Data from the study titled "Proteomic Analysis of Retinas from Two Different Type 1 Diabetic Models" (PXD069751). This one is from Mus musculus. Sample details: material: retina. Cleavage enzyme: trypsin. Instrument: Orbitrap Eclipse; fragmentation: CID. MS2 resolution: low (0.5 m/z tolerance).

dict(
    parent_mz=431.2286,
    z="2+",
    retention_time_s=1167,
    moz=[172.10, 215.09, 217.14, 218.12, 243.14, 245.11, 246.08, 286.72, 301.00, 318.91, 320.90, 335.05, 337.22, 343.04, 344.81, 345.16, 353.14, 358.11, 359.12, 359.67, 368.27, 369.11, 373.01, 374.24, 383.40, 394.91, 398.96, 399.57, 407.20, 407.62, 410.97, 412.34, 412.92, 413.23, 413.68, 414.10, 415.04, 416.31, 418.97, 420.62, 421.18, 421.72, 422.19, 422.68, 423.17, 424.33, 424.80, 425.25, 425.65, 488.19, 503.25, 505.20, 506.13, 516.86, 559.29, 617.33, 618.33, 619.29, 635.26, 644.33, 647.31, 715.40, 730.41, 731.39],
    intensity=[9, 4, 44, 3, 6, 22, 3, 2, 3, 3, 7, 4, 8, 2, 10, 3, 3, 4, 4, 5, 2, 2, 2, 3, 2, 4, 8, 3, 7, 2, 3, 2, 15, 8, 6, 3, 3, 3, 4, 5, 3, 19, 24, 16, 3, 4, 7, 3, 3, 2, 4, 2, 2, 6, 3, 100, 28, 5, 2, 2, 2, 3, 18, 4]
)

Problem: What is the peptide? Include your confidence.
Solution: MINENLK
Match confidence: high

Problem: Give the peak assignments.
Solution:
* 217.14 = a2
* 245.11 = b2
* 359.12 = b3
* 374.24 = y3
* 422.19 = parent-H2O++
* 488.19 = b4
* 503.25 = y4
* 617.33 = y5
* 618.33 = y5 13C
* 715.40 = b6
* 730.41 = y6
* 731.39 = y6 13C